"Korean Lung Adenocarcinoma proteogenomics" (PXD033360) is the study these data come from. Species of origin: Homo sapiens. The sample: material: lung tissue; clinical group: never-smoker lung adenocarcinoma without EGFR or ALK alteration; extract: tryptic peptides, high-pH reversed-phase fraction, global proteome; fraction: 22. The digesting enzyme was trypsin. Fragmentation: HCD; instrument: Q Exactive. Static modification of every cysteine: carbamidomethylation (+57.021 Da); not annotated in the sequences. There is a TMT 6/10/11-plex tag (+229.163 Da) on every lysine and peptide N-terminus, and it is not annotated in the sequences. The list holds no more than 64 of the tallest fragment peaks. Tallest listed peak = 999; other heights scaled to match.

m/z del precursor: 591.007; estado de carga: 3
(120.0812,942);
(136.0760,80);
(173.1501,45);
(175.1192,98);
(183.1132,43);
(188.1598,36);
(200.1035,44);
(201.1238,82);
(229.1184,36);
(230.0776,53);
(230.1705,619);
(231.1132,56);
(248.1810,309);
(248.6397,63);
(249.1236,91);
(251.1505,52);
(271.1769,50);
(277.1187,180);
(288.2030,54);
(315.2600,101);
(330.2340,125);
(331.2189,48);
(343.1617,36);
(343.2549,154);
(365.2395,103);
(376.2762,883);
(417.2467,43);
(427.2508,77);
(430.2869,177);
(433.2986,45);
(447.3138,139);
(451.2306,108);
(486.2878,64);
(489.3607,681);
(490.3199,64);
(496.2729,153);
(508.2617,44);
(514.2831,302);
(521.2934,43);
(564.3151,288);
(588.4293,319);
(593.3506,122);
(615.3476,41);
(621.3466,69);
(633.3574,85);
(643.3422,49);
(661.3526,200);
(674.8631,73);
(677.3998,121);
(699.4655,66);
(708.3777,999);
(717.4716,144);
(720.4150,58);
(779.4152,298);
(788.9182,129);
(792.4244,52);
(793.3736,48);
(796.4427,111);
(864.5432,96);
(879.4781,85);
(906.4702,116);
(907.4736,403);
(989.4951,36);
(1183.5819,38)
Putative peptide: ISYDAQFEVIK
Confidence: 99%
Share of listed intensity explained: 64%; Bonds covered: 10 of 10; Protein: Platelet endothelial cell adhesion molecule (PECAM1, P16284); Measured neutral mass: 1769.999 Da
Peaks accounted for:
(120.0812,942) [immonium F];
(136.0760,80) [immonium Y];
(173.1501,45) [unknown];
(175.1192,98) [unknown];
(183.1132,43) [unknown];
(188.1598,36) [unknown];
(200.1035,44) [internal AQ];
(201.1238,82) [internal EV-CO];
(229.1184,36) [internal EV];
(230.0776,53) [unknown];
(230.1705,619) [tag ion];
(231.1132,56) [unknown];
(248.1810,309) [unknown];
(248.6397,63) [unknown];
(249.1236,91) [internal FE-CO];
(251.1505,52) [unknown];
(271.1769,50) [unknown];
(277.1187,180) [internal FE];
(288.2030,54) [unknown];
(315.2600,101) [a1];
(330.2340,125) [unknown];
(331.2189,48) [unknown];
(343.1617,36) [unknown];
(343.2549,154) [b1];
(365.2395,103) [unknown];
(376.2762,883) [y1];
(417.2467,43) [unknown];
(427.2508,77) [unknown];
(430.2869,177) [b2];
(433.2986,45) [unknown];
(447.3138,139) [unknown];
(451.2306,108) [unknown];
(486.2878,64) [unknown];
(489.3607,681) [y2];
(490.3199,64) [unknown];
(496.2729,153) [unknown];
(508.2617,44) [unknown];
(514.2831,302) [unknown];
(521.2934,43) [unknown];
(564.3151,288) [unknown];
(588.4293,319) [y3];
(593.3506,122) [b3];
(615.3476,41) [unknown];
(621.3466,69) [unknown];
(633.3574,85) [unknown];
(643.3422,49) [unknown];
(661.3526,200) [unknown];
(674.8631,73) [unknown];
(677.3998,121) [unknown];
(699.4655,66) [y4-H2O];
(708.3777,999) [b4];
(717.4716,144) [y4];
(720.4150,58) [unknown];
(779.4152,298) [b5];
(788.9182,129) [unknown];
(792.4244,52) [unknown];
(793.3736,48) [unknown];
(796.4427,111) [unknown];
(864.5432,96) [y5];
(879.4781,85) [a6];
(906.4702,116) [unknown];
(907.4736,403) [b6];
(989.4951,36) [unknown];
(1183.5819,38) [b8]